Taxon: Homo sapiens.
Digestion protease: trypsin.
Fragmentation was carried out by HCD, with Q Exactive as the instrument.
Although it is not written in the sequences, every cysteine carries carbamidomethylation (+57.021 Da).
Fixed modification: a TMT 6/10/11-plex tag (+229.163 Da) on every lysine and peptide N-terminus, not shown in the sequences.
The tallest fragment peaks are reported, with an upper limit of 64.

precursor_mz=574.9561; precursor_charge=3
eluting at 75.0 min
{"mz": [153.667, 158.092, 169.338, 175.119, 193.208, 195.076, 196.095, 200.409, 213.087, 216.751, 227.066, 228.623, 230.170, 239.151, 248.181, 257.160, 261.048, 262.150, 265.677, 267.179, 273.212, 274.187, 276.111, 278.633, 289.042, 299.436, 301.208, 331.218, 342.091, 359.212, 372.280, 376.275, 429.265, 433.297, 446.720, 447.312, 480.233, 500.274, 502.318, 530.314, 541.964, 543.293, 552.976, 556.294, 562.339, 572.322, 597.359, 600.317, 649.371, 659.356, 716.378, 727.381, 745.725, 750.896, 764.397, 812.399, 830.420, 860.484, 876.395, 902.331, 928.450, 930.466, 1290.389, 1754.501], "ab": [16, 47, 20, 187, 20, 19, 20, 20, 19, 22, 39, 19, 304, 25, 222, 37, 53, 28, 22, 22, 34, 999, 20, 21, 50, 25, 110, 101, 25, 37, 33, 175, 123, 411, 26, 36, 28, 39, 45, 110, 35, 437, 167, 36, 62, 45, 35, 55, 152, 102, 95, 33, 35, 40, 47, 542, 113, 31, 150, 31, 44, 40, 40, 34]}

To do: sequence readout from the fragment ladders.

The neutral mass of the precursor (m/z 574.9561, 3+) is 1721.846 Da.

Here is the y series, read from the C-terminus and starting from water plus a proton (19.018):
y1 376.275: +357.257 = K(+229.16)
y2 433.297: +57.022 = G
y3 562.339: +129.042 = E
y4 649.371: +87.032 = S
y5 764.397: +115.026 = D
Last y ion to whole peptide (MH+): 958.46 = a stretch that the mass alone does not identify

Series: b; read from: N-terminus; start: a proton (1.007):
b1 301.208: +300.201 = A with the terminal +229.16
b2 429.265: +128.057 = Q
b3 530.314: +101.049 = T
b4 659.356: +129.042 = E
b5 716.378: +57.022 = G
b6 830.420: +114.042 = N

b 830.420 plus y 764.397 differs from the neutral mass plus two protons by 129.04 = E

Peptide matched to the spectrum: AQTEGNEDSEGK, computed mass 1721.847 Da.

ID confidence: high
Peak annotations: 230.17 tag ion, 273.21 a(1)+, 301.21 b(1)+, 376.28 y(1)+, 429.27 b(2)+, 433.30 y(2)+, 502.32 a(3)+, 530.31 b(3)+, 562.34 y(3)+, 649.37 y(4)+, 659.36 b(4)+, 716.38 b(5)+, 764.40 y(5)+, 830.42 b(6)+